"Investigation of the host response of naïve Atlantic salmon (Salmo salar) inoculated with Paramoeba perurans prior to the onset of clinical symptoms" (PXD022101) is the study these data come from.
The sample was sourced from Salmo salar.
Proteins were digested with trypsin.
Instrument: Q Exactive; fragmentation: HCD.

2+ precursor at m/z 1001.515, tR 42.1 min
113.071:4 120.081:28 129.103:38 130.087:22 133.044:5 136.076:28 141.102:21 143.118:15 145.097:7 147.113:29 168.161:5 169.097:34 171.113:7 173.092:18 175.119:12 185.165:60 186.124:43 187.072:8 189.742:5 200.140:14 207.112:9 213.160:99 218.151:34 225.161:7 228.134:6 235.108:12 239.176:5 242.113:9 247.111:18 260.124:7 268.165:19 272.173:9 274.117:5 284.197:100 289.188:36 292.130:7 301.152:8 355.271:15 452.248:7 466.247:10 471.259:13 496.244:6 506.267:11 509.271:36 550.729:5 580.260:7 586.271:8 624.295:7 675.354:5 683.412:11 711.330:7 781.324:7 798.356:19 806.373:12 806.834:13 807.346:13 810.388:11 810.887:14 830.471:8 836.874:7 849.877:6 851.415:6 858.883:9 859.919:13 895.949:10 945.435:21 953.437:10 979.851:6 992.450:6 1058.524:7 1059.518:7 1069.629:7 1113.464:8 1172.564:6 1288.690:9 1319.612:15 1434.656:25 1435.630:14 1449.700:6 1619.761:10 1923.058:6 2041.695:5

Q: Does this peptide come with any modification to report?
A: Yes, namely carbamidomethylation on K5.

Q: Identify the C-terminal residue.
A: K = lysine.

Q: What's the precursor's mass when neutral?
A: 2001.015 Da [(m/z − 1.00728) × 2].

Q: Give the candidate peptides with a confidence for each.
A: LVAVK[Carbamidomethyl]DFNLFSSDGYAAK 90%

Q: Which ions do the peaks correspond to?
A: 120.081 immonium F, 129.103 y1-H2O, 130.087 y1-NH3, 136.076 immonium Y, 143.118 int VA-CO, 147.113 y1, 171.113 int VA, 185.165 a2, 200.140 y2-H2O, 207.112 int FS-CO, 213.160 b2, 218.151 y2, 228.134 int NL, 235.108 int FS, 284.197 b3, 289.188 y3, 292.130 int GYA, 301.152 int K[Carbamidomethyl]D, 452.248 y4, 471.259 int AVK[Carbamidomethyl]D, 509.271 y5, 624.295 y6, 683.412 b6, 711.330 y7, 781.324 y8-NH3, 798.356 y8, 810.388 y14^2, 810.887 y14^2 iso1, 830.471 b7, 851.415 y15-NH3^2, 859.919 y15^2, 945.435 y9, 1058.524 y10, 1059.518 y10 iso1, 1172.564 y11, 1319.612 y12, 1434.656 y13, 1619.761 y14

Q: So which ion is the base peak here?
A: What appears at m/z 284.197 is b3, namely the first 3 residues (LVA), charge 1+.

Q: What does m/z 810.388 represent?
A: For m/z 810.388, the assignment is y14^2: the last 14 residues (KDFNLFSSDGYAAK), charge 2+.

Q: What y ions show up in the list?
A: y1, y2, y3, y4, y5, y6, y7, y8, y9, y10, y11, y12, y13, y14 and y15.